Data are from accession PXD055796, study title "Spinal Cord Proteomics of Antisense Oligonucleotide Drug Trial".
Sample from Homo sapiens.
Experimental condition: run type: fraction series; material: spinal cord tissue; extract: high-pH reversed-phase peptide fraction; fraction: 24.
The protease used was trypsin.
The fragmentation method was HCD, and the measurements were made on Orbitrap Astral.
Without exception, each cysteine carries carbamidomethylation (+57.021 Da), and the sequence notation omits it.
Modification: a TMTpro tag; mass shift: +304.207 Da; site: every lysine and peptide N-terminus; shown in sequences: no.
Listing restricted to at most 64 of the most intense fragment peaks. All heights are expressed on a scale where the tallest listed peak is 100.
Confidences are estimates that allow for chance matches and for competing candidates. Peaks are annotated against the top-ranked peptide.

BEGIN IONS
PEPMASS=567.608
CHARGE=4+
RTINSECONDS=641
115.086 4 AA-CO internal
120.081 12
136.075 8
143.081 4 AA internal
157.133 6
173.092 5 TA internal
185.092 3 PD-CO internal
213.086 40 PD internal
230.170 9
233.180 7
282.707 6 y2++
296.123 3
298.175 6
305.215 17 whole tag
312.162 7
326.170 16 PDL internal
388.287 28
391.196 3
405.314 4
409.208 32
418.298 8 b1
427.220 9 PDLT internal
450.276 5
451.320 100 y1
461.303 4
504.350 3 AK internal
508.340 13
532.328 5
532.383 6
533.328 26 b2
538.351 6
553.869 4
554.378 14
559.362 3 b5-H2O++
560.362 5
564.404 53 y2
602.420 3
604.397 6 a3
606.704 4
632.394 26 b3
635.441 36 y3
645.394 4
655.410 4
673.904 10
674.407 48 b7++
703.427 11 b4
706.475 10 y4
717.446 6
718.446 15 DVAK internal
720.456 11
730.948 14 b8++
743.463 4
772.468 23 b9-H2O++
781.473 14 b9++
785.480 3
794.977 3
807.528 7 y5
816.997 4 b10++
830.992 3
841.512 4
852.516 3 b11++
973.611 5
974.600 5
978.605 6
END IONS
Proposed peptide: LDVAKPDLTAALK
How sure: 99%
PTMs: only the fixed ones
Bond coverage: 10 of 12
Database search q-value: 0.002
Source protein: Glial fibrillary acidic protein (GFAP, P14136)
Measured neutral mass: 2266.403 Da
Termini: one end was not made by the enzyme
Residues whose order the peaks leave open: K5-D7